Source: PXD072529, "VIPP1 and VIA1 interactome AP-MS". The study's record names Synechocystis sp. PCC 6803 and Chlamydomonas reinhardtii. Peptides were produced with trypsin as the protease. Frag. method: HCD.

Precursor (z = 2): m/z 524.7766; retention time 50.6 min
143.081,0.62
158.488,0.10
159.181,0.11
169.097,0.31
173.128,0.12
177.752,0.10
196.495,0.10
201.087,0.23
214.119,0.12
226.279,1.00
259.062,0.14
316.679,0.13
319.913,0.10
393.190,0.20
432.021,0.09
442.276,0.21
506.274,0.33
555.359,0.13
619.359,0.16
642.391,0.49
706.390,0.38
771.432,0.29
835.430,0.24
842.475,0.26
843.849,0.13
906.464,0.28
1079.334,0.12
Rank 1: AAAESLLAM(ox)R
Probability: 0.99
Lower-ranked matches: none close
Modified residues: oxidation on M9 | Chemical formula: C43H77N13O15S | Intensity explained: 57% | Backbone bonds with an ion: 6 of 9 | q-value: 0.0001 | Source protein: FAD-binding domain-containing protein (CHLRE_16g690431v5, A8JAG1) | Location: 375-384 | Measured neutral mass: 1047.539 Da
Peaks accounted for:
143.081,0.62 (b2)
158.488,0.10 (none)
159.181,0.11 (none)
169.097,0.31 (none)
173.128,0.12 (none)
177.752,0.10 (none)
196.495,0.10 (none)
201.087,0.23 (none)
214.119,0.12 (b3)
226.279,1.00 (none)
259.062,0.14 (none)
316.679,0.13 (none)
319.913,0.10 (none)
393.190,0.20 (y3)
432.021,0.09 (none)
442.276,0.21 (y4-CH4SO)
506.274,0.33 (y4)
555.359,0.13 (y5-CH4SO)
619.359,0.16 (y5)
642.391,0.49 (y6-CH4SO)
706.390,0.38 (y6)
771.432,0.29 (y7-CH4SO)
835.430,0.24 (y7)
842.475,0.26 (y8-CH4SO)
843.849,0.13 (none)
906.464,0.28 (y8)
1079.334,0.12 (none)